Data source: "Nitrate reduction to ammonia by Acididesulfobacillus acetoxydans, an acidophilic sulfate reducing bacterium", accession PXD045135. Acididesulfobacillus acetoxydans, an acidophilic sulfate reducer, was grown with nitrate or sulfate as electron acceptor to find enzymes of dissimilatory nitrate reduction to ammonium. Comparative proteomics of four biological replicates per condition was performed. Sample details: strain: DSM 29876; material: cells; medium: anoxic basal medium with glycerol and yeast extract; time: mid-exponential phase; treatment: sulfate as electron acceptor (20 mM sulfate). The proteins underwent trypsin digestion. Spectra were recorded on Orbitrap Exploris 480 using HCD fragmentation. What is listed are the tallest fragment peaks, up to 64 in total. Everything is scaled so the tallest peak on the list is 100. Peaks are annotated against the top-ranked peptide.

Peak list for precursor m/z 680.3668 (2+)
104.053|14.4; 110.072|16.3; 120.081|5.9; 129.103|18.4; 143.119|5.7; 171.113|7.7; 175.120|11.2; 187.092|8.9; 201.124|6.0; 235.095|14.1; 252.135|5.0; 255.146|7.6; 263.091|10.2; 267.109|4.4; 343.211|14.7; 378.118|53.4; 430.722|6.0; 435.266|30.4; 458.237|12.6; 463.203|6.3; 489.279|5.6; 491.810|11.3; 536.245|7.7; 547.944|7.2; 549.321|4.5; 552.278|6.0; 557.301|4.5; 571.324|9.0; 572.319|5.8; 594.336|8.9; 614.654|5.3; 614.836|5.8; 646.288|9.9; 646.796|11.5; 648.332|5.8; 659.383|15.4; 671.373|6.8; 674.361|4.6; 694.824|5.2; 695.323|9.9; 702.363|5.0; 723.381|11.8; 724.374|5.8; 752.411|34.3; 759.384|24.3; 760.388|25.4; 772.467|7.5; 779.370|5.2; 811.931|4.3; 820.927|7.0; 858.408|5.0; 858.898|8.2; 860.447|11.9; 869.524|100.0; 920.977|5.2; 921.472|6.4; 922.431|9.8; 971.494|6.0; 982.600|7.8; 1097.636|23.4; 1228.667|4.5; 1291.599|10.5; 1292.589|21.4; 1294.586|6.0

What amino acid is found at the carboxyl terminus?
Arginine (R).

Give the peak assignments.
[(175.120, "y(1)+ +R"), (489.279, "y(4)+ +KGE"), (659.383, "y(6)+ +GI"), (772.467, "y(7)+ +L"), (869.524, "y(8)+ +P"), (435.266, "y(8)++"), (982.600, "y(9)+ +L"), (491.810, "y(9)++"), (1097.636, "y(10)+ +D"), (549.321, "y(10)++"), (1228.667, "y(11)+ +M"), (614.836, "y(11)++"), (263.091, "b(2)+ +MM"), (378.118, "b(3)+ +D"), (235.095, "a(2)+"), (143.119, "int. LG-CO"), (171.113, "int. LG"), (104.053, "M immonium")]

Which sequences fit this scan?
MMDLPLGIKGER
Certainty: very strong
Further peaks fit a co-eluting peptide: TRIHDTEHWDPPATGAGIGMIDAPR (4+, m/z 679.33): y(3)+ 343.211, y(4)+ 458.237, y(5)+ 571.324, y(6)+ 702.363, b(6)+ 724.374, y(7)+ 759.384